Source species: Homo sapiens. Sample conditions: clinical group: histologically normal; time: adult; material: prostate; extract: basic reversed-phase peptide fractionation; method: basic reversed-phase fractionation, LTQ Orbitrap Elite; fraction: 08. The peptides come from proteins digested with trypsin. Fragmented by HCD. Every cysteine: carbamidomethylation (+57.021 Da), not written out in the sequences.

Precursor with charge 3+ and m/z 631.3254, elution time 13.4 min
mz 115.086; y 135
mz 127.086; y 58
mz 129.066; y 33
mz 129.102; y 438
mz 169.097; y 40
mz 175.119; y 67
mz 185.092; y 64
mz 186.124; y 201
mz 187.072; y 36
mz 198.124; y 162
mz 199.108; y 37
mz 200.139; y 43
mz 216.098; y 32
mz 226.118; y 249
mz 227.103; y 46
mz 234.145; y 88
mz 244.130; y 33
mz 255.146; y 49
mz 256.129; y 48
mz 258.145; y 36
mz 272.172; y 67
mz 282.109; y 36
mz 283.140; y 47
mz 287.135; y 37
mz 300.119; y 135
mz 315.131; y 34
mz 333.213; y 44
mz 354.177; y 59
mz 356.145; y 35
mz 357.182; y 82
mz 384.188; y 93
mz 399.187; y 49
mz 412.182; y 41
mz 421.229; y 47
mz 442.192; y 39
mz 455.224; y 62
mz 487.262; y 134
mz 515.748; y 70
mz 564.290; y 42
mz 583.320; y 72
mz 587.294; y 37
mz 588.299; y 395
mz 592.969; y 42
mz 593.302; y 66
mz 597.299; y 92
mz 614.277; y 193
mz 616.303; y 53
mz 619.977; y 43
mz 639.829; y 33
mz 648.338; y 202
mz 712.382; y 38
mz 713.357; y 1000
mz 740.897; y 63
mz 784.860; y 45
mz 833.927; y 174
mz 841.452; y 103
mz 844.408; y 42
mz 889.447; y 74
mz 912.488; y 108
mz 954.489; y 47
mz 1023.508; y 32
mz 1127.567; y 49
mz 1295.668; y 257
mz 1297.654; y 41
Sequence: PQGEGKPASQAKPESQPR
Estimated probability: 99%
Modifications: none; Calculated monoisotopic mass: 1890.9548 Da; Mass error: -0.2 ppm; Matched intensity: 63%; Cleavages seen: 13 of 17; Protein's organism: Homo sapiens; Observed mass: 1890.954 Da; Stretches of unproven order: P1-Q2, P7-A8, S9-Q10, S15-Q16
Fragment ions:
mz 115.086; y 135; annotation ?
mz 127.086; y 58; annotation ?
mz 129.066; y 33; annotation ?
mz 129.102; y 438; annotation ?
mz 169.097; y 40; annotation internal PA
mz 175.119; y 67; annotation y1
mz 185.092; y 64; annotation ?
mz 186.124; y 201; annotation internal GK
mz 187.072; y 36; annotation internal GE
mz 198.124; y 162; annotation a2
mz 199.108; y 37; annotation internal PE-CO
mz 200.139; y 43; annotation internal AK
mz 216.098; y 32; annotation internal SQ
mz 226.118; y 249; annotation b2
mz 227.103; y 46; annotation internal PE
mz 234.145; y 88; annotation ?
mz 244.130; y 33; annotation ?
mz 255.146; y 49; annotation a3
mz 256.129; y 48; annotation internal PAS
mz 258.145; y 36; annotation ?
mz 272.172; y 67; annotation y2
mz 282.109; y 36; annotation ?
mz 283.140; y 47; annotation b3
mz 287.135; y 37; annotation internal ASQ
mz 300.119; y 135; annotation ?
mz 315.131; y 34; annotation internal QGE
mz 333.213; y 44; annotation ?
mz 354.177; y 59; annotation ?
mz 356.145; y 35; annotation ?
mz 357.182; y 82; annotation y6++
mz 384.188; y 93; annotation a4
mz 399.187; y 49; annotation ?
mz 412.182; y 41; annotation b4
mz 421.229; y 47; annotation y7++
mz 442.192; y 39; annotation internal PESQ
mz 455.224; y 62; annotation internal PASQA
mz 487.262; y 134; annotation y4
mz 515.748; y 70; annotation ?
mz 564.290; y 42; annotation y10++
mz 583.320; y 72; annotation internal PASQAK
mz 587.294; y 37; annotation ?
mz 588.299; y 395; annotation ?
mz 592.969; y 42; annotation ?
mz 593.302; y 66; annotation ?
mz 597.299; y 92; annotation b6
mz 614.277; y 193; annotation ?
mz 616.303; y 53; annotation y5
mz 619.977; y 43; annotation ?
mz 639.829; y 33; annotation y12-NH3++
mz 648.338; y 202; annotation y12++
mz 712.382; y 38; annotation y13++
mz 713.357; y 1000; annotation y6
mz 740.897; y 63; annotation y14++
mz 784.860; y 45; annotation ?
mz 833.927; y 174; annotation y16++
mz 841.452; y 103; annotation y7
mz 844.408; y 42; annotation ?
mz 889.447; y 74; annotation y17-NH3++
mz 912.488; y 108; annotation y8
mz 954.489; y 47; annotation ?
mz 1023.508; y 32; annotation ?
mz 1127.567; y 49; annotation ?
mz 1295.668; y 257; annotation y12
mz 1297.654; y 41; annotation ?